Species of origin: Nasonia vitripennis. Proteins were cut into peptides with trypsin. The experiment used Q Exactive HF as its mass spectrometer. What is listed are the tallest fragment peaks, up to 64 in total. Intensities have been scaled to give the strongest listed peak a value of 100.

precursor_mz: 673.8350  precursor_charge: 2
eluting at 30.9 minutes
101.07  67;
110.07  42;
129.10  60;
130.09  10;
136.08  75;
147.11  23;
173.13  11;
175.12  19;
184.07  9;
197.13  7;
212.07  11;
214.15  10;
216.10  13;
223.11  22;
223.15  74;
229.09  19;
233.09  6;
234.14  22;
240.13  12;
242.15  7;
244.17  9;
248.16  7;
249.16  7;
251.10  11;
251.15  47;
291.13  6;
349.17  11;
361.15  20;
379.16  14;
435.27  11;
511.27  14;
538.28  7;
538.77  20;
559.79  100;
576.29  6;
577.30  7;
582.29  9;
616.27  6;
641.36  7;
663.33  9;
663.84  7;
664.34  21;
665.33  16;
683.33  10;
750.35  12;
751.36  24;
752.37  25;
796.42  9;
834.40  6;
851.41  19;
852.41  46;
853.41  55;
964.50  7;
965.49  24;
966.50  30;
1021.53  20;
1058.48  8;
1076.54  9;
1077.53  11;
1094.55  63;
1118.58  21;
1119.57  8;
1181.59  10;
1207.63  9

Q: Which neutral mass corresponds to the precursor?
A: Result 1345.655 Da; calc: (m/z − 1.00728) × 2.

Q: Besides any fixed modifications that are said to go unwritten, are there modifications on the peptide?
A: No, none to report.

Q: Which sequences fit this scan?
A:
* NNPPQLTGNYTK (0.90)

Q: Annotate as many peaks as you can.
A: [(101.07, "imm. Q"), (129.10, "y1-H2O"), (130.09, "y1-NH3"), (136.08, "imm. Y"), (147.11, "y1"), (212.07, "b2-NH3"), (229.09, "b2"), (248.16, "y2"), (361.15, "internal NYT-H2O"), (379.16, "internal NYT"), (511.27, "y9^2"), (559.79, "y10^2"), (582.29, "y5"), (664.34, "b6"), (665.33, "parent-NH3^2"), (683.33, "y6"), (796.42, "y7"), (1021.53, "y9"), (1118.58, "y10")]

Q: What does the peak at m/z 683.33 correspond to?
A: Ion y6 is the peak at m/z 683.33: the last 6 residues (TGNYTK), charge 1+.

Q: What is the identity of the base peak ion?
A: The peak at m/z 559.79 belongs to y10^2, i.e. the last 10 residues (PPQLTGNYTK), charge 2+.

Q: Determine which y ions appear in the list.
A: y1, y2, y5, y6, y7, y9 and y10.

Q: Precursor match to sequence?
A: The computed m/z is 673.8386; the error is therefore -5.3 ppm.